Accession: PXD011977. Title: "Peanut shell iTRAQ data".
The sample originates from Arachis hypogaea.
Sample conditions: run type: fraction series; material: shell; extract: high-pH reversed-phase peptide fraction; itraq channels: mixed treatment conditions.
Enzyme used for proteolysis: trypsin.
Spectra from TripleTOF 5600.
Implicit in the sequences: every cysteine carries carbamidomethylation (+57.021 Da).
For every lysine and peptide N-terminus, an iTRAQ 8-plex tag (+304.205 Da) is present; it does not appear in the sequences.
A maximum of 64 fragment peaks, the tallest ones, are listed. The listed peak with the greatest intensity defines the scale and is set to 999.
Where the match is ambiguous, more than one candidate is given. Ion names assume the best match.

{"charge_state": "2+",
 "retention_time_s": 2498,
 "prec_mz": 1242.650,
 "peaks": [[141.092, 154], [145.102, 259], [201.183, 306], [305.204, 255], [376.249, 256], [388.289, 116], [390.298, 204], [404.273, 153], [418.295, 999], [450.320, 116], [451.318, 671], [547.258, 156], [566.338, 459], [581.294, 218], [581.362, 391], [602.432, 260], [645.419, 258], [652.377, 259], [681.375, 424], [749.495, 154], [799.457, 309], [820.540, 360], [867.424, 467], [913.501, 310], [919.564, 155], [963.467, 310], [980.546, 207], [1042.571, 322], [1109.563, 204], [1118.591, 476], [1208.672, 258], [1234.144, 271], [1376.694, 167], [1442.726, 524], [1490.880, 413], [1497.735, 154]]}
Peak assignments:
451.318: y1 +K
566.338: y2 +D
681.375: y3 +D
980.546: y5 +LW
1442.726: y9
418.295: b1 +I
581.362: b2 +Y
799.457: b4 +AF
913.501: b5 +N
1042.571: b6 +E
1376.694: b9 +GNY
390.298: a1
1234.144: precursor-17^2
Candidates:
1. IYAFNEGNYQLWDDK, confident
Modifications: only the fixed ones | Explained intensity: 48% | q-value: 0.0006 | Observed mass: 2483.285 Da